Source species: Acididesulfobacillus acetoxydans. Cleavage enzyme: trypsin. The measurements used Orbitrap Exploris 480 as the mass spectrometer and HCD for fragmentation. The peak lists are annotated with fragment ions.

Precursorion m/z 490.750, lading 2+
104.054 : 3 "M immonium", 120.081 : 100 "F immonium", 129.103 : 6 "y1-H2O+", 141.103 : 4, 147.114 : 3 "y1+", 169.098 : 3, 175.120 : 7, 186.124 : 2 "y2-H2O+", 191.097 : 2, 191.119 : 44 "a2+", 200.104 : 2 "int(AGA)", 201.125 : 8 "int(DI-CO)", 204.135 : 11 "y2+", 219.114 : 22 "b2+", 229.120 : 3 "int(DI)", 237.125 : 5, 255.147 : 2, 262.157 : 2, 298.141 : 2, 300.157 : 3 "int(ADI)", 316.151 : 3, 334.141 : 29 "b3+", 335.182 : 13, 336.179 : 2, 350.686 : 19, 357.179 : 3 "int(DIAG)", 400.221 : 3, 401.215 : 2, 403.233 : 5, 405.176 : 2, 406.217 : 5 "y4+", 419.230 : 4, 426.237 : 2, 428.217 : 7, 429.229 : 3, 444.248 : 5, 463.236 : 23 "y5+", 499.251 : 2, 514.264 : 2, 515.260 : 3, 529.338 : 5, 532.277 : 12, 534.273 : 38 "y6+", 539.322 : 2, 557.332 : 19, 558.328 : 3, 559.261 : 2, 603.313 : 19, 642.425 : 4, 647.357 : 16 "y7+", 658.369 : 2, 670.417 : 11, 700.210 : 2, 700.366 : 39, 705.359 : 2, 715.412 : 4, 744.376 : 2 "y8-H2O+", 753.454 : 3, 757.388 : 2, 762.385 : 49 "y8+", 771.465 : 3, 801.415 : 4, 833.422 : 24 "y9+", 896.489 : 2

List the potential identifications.
FADIAGAMGK (0.99)
Apparently also in the isolation window: KSDLILTPAEVER, 3+, precursor 490.95. Ions: y1+ 175.120, y3+ 403.233, b4+ 444.248, y4+ 532.277, b5+ 557.332, y5+ 603.313, b6+ 670.417, y6+ 700.366, b7+ 771.465, y7+ 801.415